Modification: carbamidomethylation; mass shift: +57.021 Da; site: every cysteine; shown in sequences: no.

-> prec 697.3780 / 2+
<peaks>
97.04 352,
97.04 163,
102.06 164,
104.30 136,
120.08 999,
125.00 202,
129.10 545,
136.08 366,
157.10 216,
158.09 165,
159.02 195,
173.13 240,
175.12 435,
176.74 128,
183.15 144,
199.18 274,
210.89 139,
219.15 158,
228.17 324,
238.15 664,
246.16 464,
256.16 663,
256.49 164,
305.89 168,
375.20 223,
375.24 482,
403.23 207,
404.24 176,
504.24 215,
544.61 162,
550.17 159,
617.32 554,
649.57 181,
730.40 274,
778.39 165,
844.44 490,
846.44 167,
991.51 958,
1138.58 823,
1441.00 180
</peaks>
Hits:
1. [+27.9949]-KVFFNILEEAR [85%]
2. none of these [15%]
Formula: C65H100N16O18
Monoisotopic mass: 1392.7402 Da
Share of listed intensity explained: 69%
Taxon: Homo sapiens
Observed mass: 1392.741 Da
Fragment annotation: 102.06 [E immonium], 120.08 [F immonium], 129.10 [a1], 157.10 [b1], 158.09 [y1-NH3], 175.12 [y1], 228.17 [a2], 238.15 [b2-H2O], 246.16 [y2], 256.16 [b2], 375.20 [y3], 375.24 [a3], 403.23 [b3], 504.24 [y4], 617.32 [y5], 730.40 [y6], 844.44 [y7], 991.51 [y8], 1138.58 [y9]

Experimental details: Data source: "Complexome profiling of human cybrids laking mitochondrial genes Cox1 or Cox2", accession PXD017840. The origin of the sample is Homo sapiens. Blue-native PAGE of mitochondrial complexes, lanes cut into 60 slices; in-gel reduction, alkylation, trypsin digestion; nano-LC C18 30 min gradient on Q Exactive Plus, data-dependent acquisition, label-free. Digestion was done with trypsin. Fragmentation was carried out by HCD.